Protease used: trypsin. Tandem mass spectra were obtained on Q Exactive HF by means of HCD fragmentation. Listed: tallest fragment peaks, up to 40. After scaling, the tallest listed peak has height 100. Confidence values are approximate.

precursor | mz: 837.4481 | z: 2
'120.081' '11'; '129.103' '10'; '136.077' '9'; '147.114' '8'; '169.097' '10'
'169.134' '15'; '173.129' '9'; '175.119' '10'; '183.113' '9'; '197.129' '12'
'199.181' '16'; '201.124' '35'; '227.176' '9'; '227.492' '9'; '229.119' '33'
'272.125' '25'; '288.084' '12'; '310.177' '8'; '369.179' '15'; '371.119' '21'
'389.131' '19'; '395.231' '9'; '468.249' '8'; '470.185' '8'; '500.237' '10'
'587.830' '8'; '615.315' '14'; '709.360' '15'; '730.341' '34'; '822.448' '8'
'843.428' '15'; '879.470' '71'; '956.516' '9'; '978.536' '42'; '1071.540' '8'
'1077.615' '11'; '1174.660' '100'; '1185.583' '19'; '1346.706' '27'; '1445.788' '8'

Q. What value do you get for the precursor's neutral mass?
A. The neutral mass is 1672.882 Da, from (m/z − 1.00728) × 2.

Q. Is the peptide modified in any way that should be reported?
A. Yep: carbamidomethylation on D4.

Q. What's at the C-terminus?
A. Residue: arginine (R).

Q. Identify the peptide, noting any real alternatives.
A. EVVD(+57.02)PVVGLTSFQAR
P(correct): 90%

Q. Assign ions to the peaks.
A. immonium F (120.08) | internal PV-CO (169.13) | y1 (175.12) | internal PV (197.13) | a2 (201.12) | b2 (229.12) | internal VD(+57.02) (272.13) | b3-H2O (310.18) | internal VD(+57.02)P (369.18) | internal VVD(+57.02)P (468.25) | b4 (500.24) | y11(2+) (587.83) | y6 (709.36) | y7 (822.45) | y8 (879.47) | y9 (978.54) | y10 (1077.62) | y11 (1174.66) | y12 (1346.71) | y13 (1445.79)